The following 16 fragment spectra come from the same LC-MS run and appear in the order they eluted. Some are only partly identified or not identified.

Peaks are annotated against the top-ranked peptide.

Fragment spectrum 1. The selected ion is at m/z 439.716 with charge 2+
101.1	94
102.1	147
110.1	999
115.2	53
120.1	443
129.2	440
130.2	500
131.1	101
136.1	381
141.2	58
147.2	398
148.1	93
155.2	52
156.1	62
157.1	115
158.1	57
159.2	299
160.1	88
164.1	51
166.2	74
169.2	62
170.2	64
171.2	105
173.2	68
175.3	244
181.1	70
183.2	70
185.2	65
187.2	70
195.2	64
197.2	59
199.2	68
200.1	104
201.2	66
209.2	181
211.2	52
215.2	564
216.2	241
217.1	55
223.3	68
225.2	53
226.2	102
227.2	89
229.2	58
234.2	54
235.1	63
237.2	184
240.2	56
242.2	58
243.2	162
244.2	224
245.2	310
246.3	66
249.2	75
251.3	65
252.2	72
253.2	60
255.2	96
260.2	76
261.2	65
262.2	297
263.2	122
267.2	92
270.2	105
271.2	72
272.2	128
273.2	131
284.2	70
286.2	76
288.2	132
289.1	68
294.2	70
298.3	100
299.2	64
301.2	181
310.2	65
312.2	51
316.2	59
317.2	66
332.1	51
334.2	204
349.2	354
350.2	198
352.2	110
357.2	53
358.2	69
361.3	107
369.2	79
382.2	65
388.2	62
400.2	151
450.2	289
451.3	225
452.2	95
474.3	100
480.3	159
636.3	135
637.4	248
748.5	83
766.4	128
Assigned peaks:
- 147.2: y1
- 159.2: W immonium
- 215.2: a2
- 225.2: b2-H2O
- 243.2: b2
- 245.2: y2-NH3
- 262.2: y2
- 332.1: y3-NH3
- 349.2: y3
- 450.2: y4
- 636.3: y5
Rank 1: IEWTSDK 0.80

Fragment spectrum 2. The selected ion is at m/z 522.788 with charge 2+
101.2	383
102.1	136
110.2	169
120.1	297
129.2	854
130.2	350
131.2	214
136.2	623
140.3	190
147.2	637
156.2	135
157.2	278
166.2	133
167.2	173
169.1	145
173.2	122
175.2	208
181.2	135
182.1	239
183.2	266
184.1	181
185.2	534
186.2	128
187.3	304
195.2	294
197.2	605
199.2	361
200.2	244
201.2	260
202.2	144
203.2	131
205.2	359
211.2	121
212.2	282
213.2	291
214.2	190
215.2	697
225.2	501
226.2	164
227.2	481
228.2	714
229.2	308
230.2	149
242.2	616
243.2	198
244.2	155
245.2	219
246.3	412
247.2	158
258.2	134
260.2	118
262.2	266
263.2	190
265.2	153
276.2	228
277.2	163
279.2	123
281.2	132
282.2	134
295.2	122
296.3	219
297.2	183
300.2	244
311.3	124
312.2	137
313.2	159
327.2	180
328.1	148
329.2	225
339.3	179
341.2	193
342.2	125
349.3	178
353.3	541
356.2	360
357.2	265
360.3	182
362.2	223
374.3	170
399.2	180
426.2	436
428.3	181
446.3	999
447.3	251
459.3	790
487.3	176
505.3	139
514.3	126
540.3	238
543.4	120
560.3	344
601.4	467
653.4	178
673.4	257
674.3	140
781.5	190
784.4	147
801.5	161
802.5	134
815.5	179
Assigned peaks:
- 101.2: a1
- 129.2: y1-H2O
- 147.2: y1
- 212.2: b2-H2O
- 213.2: b2-NH3
- 228.2: y2-H2O
- 246.3: y2
- 327.2: b3-H2O
- 356.2: y3-H2O
- 374.3: y3
- 487.3: y4
- 540.3: b5-H2O
- 601.4: y5
- 653.4: b6-H2O
- 781.5: b7-H2O
- 815.5: y7
Rank 1: QTDVNLQVK 0.95
Chemical formula: C44H77N13O16 | Theoretical neutral mass: 1043.5611 Da | Species: Apis mellifera

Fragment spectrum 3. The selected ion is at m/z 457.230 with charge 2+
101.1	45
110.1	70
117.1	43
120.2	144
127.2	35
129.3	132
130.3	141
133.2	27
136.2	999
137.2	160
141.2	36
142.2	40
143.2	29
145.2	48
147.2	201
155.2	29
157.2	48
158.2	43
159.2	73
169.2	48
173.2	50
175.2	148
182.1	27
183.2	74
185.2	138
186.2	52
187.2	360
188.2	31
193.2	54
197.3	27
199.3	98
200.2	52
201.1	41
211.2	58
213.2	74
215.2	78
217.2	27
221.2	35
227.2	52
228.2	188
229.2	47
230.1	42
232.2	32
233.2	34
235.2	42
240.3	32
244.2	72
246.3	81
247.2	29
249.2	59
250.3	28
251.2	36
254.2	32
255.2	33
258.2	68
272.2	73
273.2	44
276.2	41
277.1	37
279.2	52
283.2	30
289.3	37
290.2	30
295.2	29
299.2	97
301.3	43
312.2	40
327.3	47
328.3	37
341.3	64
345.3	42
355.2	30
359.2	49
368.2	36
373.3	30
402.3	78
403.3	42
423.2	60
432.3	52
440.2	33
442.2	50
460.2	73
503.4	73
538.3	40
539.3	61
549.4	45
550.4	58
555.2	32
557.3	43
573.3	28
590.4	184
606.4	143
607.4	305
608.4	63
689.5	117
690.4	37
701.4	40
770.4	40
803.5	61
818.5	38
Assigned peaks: none made
Rank 1: unidentified

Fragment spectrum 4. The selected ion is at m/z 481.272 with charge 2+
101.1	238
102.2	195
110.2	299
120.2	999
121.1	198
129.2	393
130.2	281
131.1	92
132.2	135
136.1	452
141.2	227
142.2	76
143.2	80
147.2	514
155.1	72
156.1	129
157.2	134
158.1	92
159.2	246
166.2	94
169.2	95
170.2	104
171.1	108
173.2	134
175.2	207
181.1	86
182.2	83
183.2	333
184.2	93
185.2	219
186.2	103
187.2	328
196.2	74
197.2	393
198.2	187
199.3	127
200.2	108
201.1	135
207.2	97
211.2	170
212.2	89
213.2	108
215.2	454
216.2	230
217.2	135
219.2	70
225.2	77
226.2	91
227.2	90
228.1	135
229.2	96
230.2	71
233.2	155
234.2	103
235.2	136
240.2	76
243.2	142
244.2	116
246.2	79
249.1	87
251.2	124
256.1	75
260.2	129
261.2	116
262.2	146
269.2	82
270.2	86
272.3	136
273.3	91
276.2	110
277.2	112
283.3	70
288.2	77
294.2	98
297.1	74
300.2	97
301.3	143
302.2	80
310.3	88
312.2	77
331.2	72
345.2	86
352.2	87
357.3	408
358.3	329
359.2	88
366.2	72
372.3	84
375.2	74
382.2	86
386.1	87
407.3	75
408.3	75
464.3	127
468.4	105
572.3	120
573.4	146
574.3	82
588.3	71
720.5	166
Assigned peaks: none made
Rank 1: unidentified

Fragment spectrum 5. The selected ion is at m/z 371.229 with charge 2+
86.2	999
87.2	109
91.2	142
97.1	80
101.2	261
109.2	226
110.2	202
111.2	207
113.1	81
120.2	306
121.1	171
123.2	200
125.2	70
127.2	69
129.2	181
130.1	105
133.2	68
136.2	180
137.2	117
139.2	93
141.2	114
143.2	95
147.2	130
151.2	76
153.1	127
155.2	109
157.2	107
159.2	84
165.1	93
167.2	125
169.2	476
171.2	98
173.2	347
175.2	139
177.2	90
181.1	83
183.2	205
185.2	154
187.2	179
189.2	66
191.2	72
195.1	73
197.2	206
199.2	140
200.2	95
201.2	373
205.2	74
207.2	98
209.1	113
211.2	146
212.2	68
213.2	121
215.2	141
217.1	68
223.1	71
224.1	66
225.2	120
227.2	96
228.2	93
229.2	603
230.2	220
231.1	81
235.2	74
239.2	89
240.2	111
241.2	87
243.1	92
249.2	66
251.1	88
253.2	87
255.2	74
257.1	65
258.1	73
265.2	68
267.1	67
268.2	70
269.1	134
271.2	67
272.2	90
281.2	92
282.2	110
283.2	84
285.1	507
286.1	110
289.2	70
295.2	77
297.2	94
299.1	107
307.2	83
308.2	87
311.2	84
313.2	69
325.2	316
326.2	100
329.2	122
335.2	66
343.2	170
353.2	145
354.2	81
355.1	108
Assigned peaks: none made
Rank 1: unidentified

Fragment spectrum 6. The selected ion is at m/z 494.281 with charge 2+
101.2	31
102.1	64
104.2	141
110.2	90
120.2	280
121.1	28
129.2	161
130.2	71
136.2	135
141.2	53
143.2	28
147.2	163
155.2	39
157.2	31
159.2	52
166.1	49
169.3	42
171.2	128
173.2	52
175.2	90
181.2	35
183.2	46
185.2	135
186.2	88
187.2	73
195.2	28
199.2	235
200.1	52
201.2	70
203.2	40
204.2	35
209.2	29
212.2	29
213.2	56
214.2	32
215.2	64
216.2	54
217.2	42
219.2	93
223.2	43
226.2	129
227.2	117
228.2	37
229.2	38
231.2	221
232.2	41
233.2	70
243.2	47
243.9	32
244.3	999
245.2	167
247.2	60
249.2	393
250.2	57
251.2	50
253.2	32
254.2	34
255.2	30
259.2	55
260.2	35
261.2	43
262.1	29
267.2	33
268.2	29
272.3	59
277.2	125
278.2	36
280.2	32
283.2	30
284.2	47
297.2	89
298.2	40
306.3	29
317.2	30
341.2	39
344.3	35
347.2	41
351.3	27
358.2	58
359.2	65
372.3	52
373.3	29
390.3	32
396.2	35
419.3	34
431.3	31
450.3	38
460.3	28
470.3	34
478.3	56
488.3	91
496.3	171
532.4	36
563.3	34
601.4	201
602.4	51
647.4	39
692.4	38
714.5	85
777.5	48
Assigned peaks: none made
Rank 1: unknown

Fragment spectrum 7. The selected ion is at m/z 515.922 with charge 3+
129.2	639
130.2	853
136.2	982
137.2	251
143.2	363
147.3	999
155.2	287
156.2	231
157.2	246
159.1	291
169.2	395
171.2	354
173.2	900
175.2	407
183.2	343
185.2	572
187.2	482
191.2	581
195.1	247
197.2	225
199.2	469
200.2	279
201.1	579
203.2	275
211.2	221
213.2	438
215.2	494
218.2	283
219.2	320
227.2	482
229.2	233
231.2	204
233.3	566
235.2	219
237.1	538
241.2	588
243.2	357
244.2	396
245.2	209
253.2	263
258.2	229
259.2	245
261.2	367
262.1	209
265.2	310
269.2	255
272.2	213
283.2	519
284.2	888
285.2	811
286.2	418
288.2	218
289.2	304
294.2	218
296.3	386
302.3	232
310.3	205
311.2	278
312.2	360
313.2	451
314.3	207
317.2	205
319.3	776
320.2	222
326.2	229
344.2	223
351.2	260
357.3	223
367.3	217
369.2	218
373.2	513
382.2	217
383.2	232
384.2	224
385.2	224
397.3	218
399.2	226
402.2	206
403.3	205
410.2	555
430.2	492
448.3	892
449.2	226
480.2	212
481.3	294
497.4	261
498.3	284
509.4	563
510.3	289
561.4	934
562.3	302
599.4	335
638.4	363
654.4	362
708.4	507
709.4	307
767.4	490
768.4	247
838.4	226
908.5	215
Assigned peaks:
- 129.2: y1-H2O
- 147.3: y1
- 159.1: b2
- 218.2: y2
- 296.3: b3
- 302.3: y3-NH3
- 319.3: y3
- 410.2: b4
- 448.3: y4
- 449.2: y4 13C
- 509.4: b5
- 561.4: y5
- 562.3: y5 13C
- 638.4: b6
- 708.4: y6
- 709.4: y6 13C
- 767.4: b7
- 768.4: b7 13C
- 838.4: b8
- 908.5: y8
Rank 1: TGHNVEEAFLETAK 0.99
Chemical formula: C67H104N18O24 | Theoretical neutral mass: 1544.7471 Da | Species: Apis mellifera

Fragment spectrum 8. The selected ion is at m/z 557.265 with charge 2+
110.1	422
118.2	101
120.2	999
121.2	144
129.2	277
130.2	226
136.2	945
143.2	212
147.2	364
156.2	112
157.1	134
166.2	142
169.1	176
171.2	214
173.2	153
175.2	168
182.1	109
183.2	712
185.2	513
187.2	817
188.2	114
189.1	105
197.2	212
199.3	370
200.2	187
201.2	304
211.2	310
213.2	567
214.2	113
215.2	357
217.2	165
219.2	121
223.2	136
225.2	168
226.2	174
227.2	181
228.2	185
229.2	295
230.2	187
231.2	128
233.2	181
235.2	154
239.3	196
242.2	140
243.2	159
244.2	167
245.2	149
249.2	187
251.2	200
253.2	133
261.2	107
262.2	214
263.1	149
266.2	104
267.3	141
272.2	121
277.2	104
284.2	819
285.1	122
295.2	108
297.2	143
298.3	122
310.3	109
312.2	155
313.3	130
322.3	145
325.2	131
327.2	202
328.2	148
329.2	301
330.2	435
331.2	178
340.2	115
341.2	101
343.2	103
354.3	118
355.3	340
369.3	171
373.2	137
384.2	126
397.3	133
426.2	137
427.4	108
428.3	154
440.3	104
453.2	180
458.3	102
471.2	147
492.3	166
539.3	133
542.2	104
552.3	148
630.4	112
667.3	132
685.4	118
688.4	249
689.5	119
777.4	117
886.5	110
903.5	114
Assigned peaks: none made
Rank 1: none found

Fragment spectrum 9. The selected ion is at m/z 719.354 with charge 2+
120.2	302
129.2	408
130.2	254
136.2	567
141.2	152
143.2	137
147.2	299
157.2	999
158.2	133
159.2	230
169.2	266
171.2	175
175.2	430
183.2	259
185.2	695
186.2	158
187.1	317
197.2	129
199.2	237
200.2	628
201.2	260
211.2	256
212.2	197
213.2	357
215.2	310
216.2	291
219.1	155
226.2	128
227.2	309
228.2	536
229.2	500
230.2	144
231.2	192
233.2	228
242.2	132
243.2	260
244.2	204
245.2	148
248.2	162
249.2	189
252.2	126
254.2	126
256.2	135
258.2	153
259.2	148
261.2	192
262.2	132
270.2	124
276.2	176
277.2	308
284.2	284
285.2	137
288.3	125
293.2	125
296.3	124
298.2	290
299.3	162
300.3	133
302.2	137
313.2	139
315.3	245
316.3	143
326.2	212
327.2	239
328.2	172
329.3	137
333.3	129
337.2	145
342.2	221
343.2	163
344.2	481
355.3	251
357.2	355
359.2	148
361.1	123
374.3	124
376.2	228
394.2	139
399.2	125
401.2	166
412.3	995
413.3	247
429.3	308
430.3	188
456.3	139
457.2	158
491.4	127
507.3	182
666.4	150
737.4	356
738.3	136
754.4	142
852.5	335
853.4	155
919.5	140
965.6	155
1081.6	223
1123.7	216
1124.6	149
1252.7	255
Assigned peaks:
- 129.2: y1-H2O
- 147.2: y1
- 159.2: W immonium
- 200.2: a2
- 211.2: b2-NH3
- 228.2: b2
- 298.2: y3-NH3
- 315.3: y3
- 357.2: b3
- 394.2: y4-H2O
- 412.3: y4
- 413.3: y4 13C
- 507.3: b5-H2O
- 1081.6: y10
- 1123.7: b10
- 1124.6: b10 13C
Rank 1: NLEPAADWEPPAK 0.65

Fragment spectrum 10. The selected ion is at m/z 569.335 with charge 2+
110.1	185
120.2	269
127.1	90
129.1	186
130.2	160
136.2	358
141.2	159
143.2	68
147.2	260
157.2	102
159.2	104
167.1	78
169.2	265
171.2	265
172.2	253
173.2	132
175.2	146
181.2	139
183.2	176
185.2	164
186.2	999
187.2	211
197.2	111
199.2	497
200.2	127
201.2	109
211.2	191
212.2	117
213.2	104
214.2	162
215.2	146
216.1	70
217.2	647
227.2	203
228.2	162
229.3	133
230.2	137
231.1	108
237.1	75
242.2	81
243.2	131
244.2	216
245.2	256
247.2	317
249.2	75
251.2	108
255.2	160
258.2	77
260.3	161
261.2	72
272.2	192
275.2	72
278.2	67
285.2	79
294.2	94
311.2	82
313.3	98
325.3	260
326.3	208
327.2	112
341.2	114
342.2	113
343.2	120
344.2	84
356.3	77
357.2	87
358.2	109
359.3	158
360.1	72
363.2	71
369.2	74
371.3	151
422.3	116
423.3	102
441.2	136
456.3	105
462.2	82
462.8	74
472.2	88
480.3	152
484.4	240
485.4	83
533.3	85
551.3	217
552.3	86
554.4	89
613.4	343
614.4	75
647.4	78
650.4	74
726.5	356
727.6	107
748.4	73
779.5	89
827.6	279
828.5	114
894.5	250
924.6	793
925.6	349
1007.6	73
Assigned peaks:
- 157.2: y1-H2O
- 175.2: y1
- 186.2: a2
- 197.2: b2-NH3
- 214.2: b2
- 255.2: y2-NH3
- 272.2: y2
- 294.2: b3-NH3
- 311.2: b3
- 371.3: y3
- 462.8: y8(2+)
- 484.4: y4
- 485.4: y4 13C
- 613.4: y5
- 614.4: y5 13C
- 726.5: y6
- 727.6: y6 13C
- 827.6: y7
- 828.5: y7 13C
- 924.6: y8
- 925.6: y8 13C
Rank 1: NVPTIELVPR 0.99
Chemical formula: C51H88N14O15 | Theoretical neutral mass: 1136.6554 Da | Species: Apis mellifera

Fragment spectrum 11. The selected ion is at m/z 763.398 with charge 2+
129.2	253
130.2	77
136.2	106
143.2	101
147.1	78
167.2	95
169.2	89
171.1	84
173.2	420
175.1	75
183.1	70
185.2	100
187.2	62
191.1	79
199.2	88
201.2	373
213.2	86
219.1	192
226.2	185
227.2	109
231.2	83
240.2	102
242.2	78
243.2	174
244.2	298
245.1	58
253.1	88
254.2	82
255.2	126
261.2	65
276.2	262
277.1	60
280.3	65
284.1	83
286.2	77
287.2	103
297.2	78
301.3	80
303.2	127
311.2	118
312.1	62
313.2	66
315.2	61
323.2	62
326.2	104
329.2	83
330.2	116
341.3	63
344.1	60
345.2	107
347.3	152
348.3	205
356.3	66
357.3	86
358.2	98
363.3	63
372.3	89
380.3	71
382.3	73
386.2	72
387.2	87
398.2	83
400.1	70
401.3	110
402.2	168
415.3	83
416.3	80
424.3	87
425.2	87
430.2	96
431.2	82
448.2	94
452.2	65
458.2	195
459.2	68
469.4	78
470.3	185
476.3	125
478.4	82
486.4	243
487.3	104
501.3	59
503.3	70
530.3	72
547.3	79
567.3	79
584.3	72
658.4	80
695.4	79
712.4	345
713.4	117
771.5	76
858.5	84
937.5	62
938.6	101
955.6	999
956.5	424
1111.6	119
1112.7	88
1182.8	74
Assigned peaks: none made
Rank 1: no reliable match

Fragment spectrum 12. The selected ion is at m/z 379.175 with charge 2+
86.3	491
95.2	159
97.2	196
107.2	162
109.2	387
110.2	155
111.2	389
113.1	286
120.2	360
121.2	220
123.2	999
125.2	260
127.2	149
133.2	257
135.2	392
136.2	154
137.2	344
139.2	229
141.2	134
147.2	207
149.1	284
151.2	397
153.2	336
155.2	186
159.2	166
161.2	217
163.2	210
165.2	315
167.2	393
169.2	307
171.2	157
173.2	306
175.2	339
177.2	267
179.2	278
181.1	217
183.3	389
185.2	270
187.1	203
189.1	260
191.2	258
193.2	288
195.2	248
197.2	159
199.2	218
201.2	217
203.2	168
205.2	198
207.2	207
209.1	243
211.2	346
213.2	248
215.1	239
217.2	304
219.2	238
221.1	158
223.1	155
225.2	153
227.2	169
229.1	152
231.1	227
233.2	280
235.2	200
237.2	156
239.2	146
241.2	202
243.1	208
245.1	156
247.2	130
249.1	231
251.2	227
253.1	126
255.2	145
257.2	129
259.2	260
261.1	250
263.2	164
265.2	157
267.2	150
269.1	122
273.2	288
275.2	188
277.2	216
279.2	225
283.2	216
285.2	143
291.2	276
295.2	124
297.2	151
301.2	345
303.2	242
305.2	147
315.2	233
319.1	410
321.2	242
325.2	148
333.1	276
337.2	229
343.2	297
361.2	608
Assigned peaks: none made
Rank 1: unassigned

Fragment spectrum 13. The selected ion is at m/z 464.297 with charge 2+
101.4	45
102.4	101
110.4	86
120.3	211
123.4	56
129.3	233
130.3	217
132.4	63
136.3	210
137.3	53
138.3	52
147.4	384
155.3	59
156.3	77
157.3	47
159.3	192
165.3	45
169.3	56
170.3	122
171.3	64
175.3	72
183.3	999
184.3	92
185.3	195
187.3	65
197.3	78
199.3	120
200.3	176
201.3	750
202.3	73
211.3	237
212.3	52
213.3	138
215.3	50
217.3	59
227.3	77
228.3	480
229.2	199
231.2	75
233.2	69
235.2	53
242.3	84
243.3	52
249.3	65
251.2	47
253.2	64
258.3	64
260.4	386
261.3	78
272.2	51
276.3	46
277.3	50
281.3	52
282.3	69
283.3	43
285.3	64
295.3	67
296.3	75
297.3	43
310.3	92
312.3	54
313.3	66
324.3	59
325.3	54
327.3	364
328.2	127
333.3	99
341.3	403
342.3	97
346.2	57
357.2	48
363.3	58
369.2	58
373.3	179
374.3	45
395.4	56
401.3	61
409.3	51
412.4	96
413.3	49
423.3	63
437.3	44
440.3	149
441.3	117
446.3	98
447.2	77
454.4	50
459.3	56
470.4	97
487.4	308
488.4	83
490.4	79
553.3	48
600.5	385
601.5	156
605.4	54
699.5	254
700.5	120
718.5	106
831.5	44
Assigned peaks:
- 147.4: y1
- 201.3: a2
- 229.2: b2
- 242.3: y2-H2O
- 260.4: y2
- 310.3: b3-H2O
- 373.3: y3
- 374.3: y3 13C
- 423.3: b4-H2O
- 470.4: y4-NH3
- 487.4: y4
- 488.4: y4 13C
- 600.5: y5
- 601.5: y5 13C
- 699.5: y6
- 700.5: y6 13C
Rank 1: EVVLNLLK 0.90
Chemical formula: C43H78N10O12 | Theoretical neutral mass: 926.5801 Da | Species: Apis mellifera

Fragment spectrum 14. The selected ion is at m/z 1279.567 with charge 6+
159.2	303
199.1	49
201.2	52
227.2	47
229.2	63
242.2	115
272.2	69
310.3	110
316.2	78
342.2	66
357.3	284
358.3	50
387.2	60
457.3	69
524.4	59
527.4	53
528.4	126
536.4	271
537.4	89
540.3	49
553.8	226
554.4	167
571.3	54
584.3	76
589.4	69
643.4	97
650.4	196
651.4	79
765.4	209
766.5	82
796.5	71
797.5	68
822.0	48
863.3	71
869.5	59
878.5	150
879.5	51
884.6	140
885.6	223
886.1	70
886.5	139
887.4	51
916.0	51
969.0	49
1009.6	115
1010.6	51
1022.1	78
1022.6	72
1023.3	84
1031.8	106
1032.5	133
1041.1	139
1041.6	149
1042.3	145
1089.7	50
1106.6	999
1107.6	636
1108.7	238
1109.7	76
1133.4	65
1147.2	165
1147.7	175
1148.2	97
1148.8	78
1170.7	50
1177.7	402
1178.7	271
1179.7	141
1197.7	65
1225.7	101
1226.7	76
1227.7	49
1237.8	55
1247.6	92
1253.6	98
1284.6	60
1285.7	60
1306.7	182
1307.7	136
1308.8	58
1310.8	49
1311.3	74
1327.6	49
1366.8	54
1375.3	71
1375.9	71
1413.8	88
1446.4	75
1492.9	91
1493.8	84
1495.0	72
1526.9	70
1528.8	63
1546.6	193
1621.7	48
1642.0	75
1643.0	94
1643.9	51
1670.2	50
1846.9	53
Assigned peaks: none made
Rank 1: not identified

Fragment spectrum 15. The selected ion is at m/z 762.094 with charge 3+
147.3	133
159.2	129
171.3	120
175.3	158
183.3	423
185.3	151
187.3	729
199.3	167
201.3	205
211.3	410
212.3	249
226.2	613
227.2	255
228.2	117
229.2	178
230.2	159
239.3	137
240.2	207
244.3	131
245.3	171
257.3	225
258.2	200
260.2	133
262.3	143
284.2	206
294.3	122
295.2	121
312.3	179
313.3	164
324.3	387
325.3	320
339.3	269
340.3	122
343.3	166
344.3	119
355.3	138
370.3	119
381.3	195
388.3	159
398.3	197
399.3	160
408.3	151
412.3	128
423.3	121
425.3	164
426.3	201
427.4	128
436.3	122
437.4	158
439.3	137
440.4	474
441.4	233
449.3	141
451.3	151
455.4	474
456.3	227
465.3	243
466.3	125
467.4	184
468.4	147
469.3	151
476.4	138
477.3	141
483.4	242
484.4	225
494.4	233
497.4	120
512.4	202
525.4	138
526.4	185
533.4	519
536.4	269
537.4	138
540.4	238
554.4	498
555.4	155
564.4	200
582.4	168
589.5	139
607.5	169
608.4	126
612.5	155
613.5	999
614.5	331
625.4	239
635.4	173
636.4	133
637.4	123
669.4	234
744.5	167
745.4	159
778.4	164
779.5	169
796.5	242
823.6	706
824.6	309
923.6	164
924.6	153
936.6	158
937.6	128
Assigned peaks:
- 147.3: y1
- 229.2: a2
- 257.3: b2 or y2-H2O
- 388.3: y3
- 613.5: y5
- 614.5: y5 13C
- 796.5: b7
- 823.6: y7
- 824.6: y7 13C
- 936.6: y8
Rank 1: QQPNLTNPQVDILPLPQLQK 0.85
Chemical formula: C102H170N28O31 | Theoretical neutral mass: 2283.2587 Da | Species: Apis mellifera

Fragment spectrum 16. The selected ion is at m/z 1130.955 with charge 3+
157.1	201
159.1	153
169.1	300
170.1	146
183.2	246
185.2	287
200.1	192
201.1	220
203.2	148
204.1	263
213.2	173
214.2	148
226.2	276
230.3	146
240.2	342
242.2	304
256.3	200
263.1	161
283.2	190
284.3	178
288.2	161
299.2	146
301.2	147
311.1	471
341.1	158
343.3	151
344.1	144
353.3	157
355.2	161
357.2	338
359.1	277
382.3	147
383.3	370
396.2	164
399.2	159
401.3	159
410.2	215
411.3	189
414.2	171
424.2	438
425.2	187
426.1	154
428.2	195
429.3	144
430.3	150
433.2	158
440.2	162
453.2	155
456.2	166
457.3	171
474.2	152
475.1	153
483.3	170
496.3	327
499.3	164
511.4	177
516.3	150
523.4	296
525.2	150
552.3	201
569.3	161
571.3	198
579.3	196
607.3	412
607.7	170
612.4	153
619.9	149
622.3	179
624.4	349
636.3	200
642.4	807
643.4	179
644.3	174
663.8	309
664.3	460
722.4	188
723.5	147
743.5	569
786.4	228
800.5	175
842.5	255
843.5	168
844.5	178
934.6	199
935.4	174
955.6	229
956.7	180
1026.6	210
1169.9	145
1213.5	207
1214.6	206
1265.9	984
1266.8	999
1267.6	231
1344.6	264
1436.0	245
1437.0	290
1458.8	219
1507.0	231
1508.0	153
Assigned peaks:
- 185.2: b2
- 242.2: y2-H2O
- 457.3: y4-NH3
- 525.2: b6-H2O
- 624.4: y6-H2O
- 642.4: y6
- 643.4: y6 13C
- 743.5: y7
- 842.5: y8
- 843.5: y8 13C
- 955.6: y9
- 1026.6: y10
- 1213.5: b12-H2O
- 1265.9: y13
- 1344.6: b13
- 1436.0: y15
- 1507.0: y16
- 1508.0: y16 13C
Rank 1: LADEGGYNNPLSLLVSGAIAGIPAAALVTPADVIK 0.90
Chemical formula: C153H252N38O48 | Theoretical neutral mass: 3389.8446 Da | Species: Apis mellifera

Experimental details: The sample derives from Apis mellifera. Hemolymph hemocytes pelleted, washed with EDTA-DPBS or EDTA-ABC, cell-surface shaving with trypsin 1 h at 37°C, supernatant further digested 16 h, Omix tip cleanup; nano LC (uPAC column) on Orbitrap Exploris 240, 60 min DDA shotgun. The sample: material: hemocytes; extract: cell-surface tryptic shaving peptides. Enzymatic digestion was performed using trypsin. Fragmentation was carried out by HCD, with Orbitrap Exploris 240 as the instrument. Low-resolution MS/MS; allow 0.5 m/z on fragment masses.